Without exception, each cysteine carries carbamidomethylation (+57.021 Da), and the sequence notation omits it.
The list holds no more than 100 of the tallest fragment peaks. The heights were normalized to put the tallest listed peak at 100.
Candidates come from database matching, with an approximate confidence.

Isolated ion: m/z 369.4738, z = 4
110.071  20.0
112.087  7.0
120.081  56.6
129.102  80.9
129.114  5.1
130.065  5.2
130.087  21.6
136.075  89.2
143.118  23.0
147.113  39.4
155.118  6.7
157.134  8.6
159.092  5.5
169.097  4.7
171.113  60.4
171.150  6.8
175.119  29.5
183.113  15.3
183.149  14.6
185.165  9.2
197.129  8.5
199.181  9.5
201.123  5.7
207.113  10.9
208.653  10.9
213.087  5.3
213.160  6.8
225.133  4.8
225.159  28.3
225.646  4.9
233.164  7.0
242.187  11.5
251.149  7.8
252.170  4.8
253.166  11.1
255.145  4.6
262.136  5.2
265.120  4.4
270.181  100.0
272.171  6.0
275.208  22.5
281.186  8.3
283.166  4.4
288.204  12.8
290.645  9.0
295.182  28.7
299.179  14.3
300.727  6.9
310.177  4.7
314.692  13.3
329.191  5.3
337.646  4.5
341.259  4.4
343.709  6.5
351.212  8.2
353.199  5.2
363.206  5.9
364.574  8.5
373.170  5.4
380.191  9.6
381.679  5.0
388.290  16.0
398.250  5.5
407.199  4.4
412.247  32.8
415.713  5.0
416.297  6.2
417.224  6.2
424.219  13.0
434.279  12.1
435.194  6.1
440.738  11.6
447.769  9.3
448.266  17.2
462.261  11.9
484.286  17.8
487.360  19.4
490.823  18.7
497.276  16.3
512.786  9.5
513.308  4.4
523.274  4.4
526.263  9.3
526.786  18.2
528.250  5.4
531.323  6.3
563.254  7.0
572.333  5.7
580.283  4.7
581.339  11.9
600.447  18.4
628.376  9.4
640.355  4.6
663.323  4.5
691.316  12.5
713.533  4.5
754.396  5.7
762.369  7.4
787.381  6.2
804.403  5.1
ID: AYRDQQLLVLKK, probability 0.99
Modified residues: none
Monoisotopic mass: 1473.8667 Da
Precursor neutral mass: 1473.866 Da
Residues the ladder does not order: A1-Q6
Assigned peaks: 112.087 (immonium R-17) | 129.102 (y1-18) | 129.114 (immonium R) | 130.087 (y1-17) | 136.075 (immonium Y) | 147.113 (y1) | 207.113 (a2) | 275.208 (y2) | 300.727 (y5^2) | 373.170 (b6-17^2) | 381.679 (b6^2) | 388.290 (y3) | 487.360 (y4) | 600.447 (y5) | 713.533 (y6)

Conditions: Organisms in this study: Homo sapiens and Mus musculus. The digest was prepared with trypsin. The spectra were recorded with HCD fragmentation.